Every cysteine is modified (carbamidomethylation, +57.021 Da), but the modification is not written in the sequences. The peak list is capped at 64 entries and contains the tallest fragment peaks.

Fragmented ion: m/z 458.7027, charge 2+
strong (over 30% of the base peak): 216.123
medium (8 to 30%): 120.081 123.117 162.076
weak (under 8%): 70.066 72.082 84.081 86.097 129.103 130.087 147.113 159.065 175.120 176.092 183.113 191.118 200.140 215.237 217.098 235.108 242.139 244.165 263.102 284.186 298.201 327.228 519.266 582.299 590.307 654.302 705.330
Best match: FDANFM[+15.9949]R (highly likely, 90%)
Molecular formula: C40H57N11O12S
Calculated monoisotopic mass: 915.3909 Da
Mass error: -0.0 ppm
Share of listed intensity explained: 17%
Cleavages seen: 2 of 6
Observed mass: 915.391 Da
Fragment matches: 120.081 immonium F, 175.120 y1, 235.108 a2, 263.102 b2, 519.266 y4-64, 590.307 y5-64, 654.302 y5, 705.330 y6-64

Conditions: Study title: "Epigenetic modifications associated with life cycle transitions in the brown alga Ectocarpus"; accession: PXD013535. The sample derives from Ectocarpus siliculosus. Conditions of this sample: strain: Ec32; material: histones from isolated nuclei; extract: acid-extracted histones, SDS-PAGE gel band, protease digest. Digested with trypsin. These are HCD spectra acquired on Q Exactive HF-X.